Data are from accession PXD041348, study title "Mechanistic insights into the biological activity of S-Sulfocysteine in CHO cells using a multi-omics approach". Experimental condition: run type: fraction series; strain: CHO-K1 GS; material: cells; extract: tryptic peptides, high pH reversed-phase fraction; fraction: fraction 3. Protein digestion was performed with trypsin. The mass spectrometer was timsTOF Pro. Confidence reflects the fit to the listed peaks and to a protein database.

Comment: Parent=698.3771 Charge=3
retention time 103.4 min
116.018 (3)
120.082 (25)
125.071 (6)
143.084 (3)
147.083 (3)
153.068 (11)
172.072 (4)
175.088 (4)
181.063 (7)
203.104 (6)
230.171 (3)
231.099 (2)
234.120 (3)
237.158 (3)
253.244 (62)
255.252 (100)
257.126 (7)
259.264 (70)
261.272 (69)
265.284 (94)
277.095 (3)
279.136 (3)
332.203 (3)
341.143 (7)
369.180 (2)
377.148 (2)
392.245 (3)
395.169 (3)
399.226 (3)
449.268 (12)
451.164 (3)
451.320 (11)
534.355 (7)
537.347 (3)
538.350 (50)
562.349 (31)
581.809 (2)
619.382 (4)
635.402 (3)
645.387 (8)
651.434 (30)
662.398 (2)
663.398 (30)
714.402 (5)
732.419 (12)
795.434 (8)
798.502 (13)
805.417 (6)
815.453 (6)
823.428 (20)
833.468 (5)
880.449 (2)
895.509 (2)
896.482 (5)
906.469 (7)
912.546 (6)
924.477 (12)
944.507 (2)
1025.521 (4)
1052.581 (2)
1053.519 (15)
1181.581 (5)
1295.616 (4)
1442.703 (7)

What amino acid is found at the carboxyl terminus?
The residue is lysine (K).

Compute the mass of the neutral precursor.
Neutral mass = 3 × (m/z − 1.00728) = 2092.109 Da.

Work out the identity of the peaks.
451.32 -> y1 +K[+304.2071], 538.35 -> y2 +S, 651.43 -> y3 +I, 798.50 -> y4 +F, 912.55 -> y5 +N, 392.25 -> b1 +[+304.2071]-S, 449.27 -> b2 +G, 562.35 -> b3 +L, 663.40 -> b4 +T, 823.43 -> b5 +C[+57.0215], 924.48 -> b6 +T, 1053.52 -> b7 +E, 1181.58 -> b8 +Q, 1295.62 -> b9 +N, 645.39 -> b4-H2O, 805.42 -> b5-H2O, 906.47 -> b6-H2O, 534.36 -> a3, 635.40 -> a4, 795.43 -> a5, 896.48 -> a6, 1025.52 -> a7, 120.08 -> immonium F

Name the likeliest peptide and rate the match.
[+304.2071]-SGLTC[+57.0215]TEQNFISK[+304.2071] (prob. 0.99)

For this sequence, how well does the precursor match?
The calculated m/z is 698.3779, so the error is -1.2 ppm.

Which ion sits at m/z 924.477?
Peak at m/z 924.477, assigned b6: the first 6 residues (SGLTCT), charge 1+.